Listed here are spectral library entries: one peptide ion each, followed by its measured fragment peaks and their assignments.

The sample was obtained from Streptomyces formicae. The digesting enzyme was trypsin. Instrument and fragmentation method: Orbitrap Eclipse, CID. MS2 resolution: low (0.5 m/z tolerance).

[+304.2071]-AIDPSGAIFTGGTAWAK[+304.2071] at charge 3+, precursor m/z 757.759
-----
414.26   26
418.21   18
446.15   22
450.22   27
451.03   41
451.36   582 "y1"
452.00   19
452.36   112
458.67   37
459.25   28
488.56   22
489.34   52 "b2"
515.27   83 "b8++"
515.76   44
521.27   21
522.33   652 "y2"
523.32   166 "y2 M+1"
539.83   27
588.79   75 "b9++"
589.27   77
589.88   21
604.28   87 "b3"
622.33   28
630.26   29
630.67   24
637.30   43
639.35   88 "b10++"
639.88   150
640.44   21
647.02   21
647.51   28
658.79   103 "b11-H2O++"
659.34   130
668.33   31
684.71   26
687.81   32
690.48   35
691.59   32
696.32   62 "b12++"
696.85   57
697.50   35
708.42   676 "y3"
709.43   369 "y3 M+1"
710.34   46
723.24   59
729.44   69
731.66   47
736.71   91
737.39   91
737.83   64
738.43   109
746.02   111
746.38   66
747.31   83 "b13++"
773.35   423 "b14-H2O++"
773.97   999
774.78   46
779.45   129 "y4"
780.59   42 "y4 M+1"
782.44   60 "b14++"
782.99   95
813.86   20
845.45   19 "b6"
852.28   39
852.97   38
866.42   69
866.87   105
867.39   54
875.45   164 "b15++"
875.98   531
876.56   114
880.49   25 "y5"
881.69   18
890.56   16
901.93   59
902.43   135 "b16-H2O++ or b16-NH3++"
902.98   55
910.95   282 "b16++"
911.57   792
912.62   22
916.47   60 "b7"
917.52   37 "b7 M+1"
920.40   20
937.59   33 "y6"
976.55   28 "y7-H2O"
977.36   28
994.60   42 "y7"
995.47   31 "y7 M+1"
1029.50   161 "b8"
1030.61   98 "b8 M+1"
1031.56   16
1057.55   19
1077.49   17
1097.51   21
1176.62   103 "b9"
1177.63   70 "b9 M+1"
1277.68   43 "b10"
1278.68   35 "b10 M+1"
1334.70   16 "b11"
1358.74   23
-----
Certainty: 99%